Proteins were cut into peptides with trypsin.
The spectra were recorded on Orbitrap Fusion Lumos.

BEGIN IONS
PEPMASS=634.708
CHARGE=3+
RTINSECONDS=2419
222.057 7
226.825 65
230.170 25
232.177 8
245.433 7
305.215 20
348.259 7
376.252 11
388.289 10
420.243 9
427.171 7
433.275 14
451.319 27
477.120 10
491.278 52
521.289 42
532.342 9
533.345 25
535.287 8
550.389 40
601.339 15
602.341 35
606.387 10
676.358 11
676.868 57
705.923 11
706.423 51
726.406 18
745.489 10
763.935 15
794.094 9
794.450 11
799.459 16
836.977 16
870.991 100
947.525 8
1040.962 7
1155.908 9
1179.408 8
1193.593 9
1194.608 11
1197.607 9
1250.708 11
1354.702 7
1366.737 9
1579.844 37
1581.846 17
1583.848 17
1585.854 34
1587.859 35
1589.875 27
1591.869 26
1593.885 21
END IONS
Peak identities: b7++ (676.868), b2 (491.278), y7++ (706.423), y2 (550.389), y1 (451.319), intact tag (305.215), b8++ (726.406), y8++ (763.935), y4 (794.450), b1 (376.252), b4 (676.358), a1 (348.259)
Candidates:
1. (+304.21)-AN(+0.98)GQK(+304.21)EDVK(+304.21) - secure
Share of listed intensity explained: 29%
Cleavages seen: 6 of 8
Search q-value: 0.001
Source protein: Aconitate hydratase (acnA, Q6MIH9)
Residues: 858-866
Species: Bdellovibrio bacteriovorus
Observed mass: 1901.102 Da
Order taken from the database: G3-Q4, E6-D7